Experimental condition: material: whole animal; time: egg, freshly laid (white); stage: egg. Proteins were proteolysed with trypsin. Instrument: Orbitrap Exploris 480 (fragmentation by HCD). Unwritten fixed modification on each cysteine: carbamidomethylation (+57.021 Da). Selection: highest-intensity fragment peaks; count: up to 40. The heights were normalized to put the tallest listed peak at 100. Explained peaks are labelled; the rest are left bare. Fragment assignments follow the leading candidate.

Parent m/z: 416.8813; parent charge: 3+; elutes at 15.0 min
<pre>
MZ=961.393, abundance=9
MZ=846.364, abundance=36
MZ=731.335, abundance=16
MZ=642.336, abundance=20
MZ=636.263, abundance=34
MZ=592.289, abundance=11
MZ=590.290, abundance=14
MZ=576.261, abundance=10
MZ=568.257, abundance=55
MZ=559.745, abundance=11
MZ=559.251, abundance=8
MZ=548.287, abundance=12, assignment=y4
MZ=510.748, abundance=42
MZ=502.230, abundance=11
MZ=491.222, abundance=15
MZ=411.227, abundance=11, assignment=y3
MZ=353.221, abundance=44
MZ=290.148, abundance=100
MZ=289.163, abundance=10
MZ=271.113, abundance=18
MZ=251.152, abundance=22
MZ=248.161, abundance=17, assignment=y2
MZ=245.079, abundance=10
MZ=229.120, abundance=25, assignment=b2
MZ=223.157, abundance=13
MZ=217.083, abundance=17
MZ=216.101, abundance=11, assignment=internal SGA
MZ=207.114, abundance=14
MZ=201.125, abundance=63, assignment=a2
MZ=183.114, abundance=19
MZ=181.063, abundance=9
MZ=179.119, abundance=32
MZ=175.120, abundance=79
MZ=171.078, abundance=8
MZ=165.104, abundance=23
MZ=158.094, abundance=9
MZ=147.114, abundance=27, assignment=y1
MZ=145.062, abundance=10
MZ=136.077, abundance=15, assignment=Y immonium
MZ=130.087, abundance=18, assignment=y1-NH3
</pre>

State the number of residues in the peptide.
A total of 11 residues.

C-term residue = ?
It is lysine (K).

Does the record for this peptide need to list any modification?
Nope.

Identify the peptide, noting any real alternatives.
VESGAEKHYTK 99%

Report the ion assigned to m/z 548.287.
The ion observed at m/z 548.287 is y4. It represents the last 4 residues (HYTK), charge 1+.

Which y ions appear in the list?
y1, y2, y3 and y4.